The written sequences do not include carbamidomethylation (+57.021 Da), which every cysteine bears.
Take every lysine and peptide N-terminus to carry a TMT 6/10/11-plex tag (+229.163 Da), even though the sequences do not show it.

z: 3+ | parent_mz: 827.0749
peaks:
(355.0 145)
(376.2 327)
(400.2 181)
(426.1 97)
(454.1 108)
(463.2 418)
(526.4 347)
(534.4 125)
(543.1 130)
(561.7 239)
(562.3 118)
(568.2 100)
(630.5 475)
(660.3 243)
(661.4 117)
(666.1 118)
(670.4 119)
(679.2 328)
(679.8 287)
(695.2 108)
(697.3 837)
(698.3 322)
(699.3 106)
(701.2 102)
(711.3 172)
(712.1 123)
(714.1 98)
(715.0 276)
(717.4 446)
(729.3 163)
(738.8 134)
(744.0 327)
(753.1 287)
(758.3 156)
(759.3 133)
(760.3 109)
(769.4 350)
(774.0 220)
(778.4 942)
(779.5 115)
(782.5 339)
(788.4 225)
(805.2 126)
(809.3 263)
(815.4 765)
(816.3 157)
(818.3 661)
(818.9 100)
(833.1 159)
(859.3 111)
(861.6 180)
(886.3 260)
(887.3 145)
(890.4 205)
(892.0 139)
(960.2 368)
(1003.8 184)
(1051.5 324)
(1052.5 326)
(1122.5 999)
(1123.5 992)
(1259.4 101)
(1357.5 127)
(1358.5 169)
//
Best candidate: VAPAEPQEAPDSTAAGGS(ph)ASK (fairly confident) or VAPAEPQEAPDSTAAGGSAS(ph)K (doubtful)
Positional isomers that this scan does not fully resolve.
Mods: phosphorylation on S18
Matched intensity: 55%
Bond coverage: 13 of 20
Source protein: Triokinase/FMN cyclase (TKFC, Q3LXA3)
Species: Homo sapiens
Neutral mass: 2478.203 Da
Order not shown by the fragments: V1-A2, P3-A4, P6-E8, P10-S12, T13-A14
Peak assignments under the best match:
376.2 y1
400.2 b2
463.2 y2
526.4 b8++
534.4 y3
568.2 b4
630.5 y12-H3PO4++ or y11++
660.3 y5-H3PO4
661.4 y5-H3PO4 isotope
670.4 y12-H2O++
679.2 y12++
697.3 b5
698.3 b5 isotope
701.2 y4
711.3 b12++
715.0 y13++
717.4 y6-H3PO4
758.3 y5
788.4 y7-H3PO4
815.4 y6
816.3 y6 isotope
833.1 b15++
859.3 y8-H3PO4
861.6 b16++
886.3 y7
887.3 y7 isotope
892.0 y16++
960.2 b19-H3PO4++
1051.5 b8
1052.5 b20++
1122.5 b9
1357.5 y12

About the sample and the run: Taxonomy: Homo sapiens. Experimental condition: material: liver biopsy; clinical group: chronic hepatitis C virus infection; treatment: before and after direct-acting antiviral therapy mixed in TMT plex. The instrument used was Orbitrap Fusion. Low-resolution MS/MS; allow 0.5 m/z on fragment masses.